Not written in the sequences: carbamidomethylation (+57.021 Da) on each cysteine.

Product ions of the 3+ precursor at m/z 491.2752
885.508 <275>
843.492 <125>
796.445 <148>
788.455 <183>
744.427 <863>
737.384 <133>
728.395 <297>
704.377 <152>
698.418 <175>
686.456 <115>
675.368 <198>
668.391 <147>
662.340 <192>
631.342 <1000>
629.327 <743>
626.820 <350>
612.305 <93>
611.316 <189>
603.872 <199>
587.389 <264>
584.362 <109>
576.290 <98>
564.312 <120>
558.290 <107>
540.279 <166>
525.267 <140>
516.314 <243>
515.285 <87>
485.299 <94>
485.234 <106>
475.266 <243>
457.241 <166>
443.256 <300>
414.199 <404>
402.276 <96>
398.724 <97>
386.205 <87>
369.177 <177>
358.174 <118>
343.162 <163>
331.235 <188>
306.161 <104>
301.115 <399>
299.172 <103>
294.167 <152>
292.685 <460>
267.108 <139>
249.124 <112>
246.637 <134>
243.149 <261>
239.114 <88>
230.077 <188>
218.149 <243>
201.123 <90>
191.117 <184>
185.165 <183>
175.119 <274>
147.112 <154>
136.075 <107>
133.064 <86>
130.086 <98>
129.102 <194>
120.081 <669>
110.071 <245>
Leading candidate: NKDVTAVIDNAIAK, 99%
Formula: C63H110N18O22; Calculated mass: 1470.8042 Da; Share of listed intensity explained: 48%; Bond coverage: 12 of 13; From protein: Restriction endonuclease (Rv3190c, O53336); Protein positions: 353-366; Species: Mycobacterium tuberculosis; Neutral mass: 1470.804 Da; Stretches of unproven order: N1-K2
Fragment matches: 129.10 y1-H2O, 130.09 y1-NH3, 147.11 y1, 201.12 y2-NH3, 218.15 y2, 243.15 b2, 299.17 internal NAI, 301.12 internal DNA, 306.16 b6-H2O++, 331.24 y3, 343.16 internal IDN, 358.17 b3, 402.28 y4, 414.20 internal IDNA, 457.24 b4, 516.31 y5, 540.28 b5-H2O, 558.29 b5, 611.32 b6-H2O, 612.31 b6-NH3, 629.33 b6, 631.34 y6, 728.40 b7, 744.43 y7, 843.49 y8
Likely also present: HELALLPDVPGRR/3 at m/z 491.62, with 175.12 y1, 267.11 b2, 485.30 y4, 564.31 b5, 584.36 y5, 796.45 y7

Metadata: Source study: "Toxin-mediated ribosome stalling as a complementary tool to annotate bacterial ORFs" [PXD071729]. Species sampled: Mycobacterium tuberculosis H37Rv. Protease used: trypsin. The instrument used was Orbitrap Eclipse.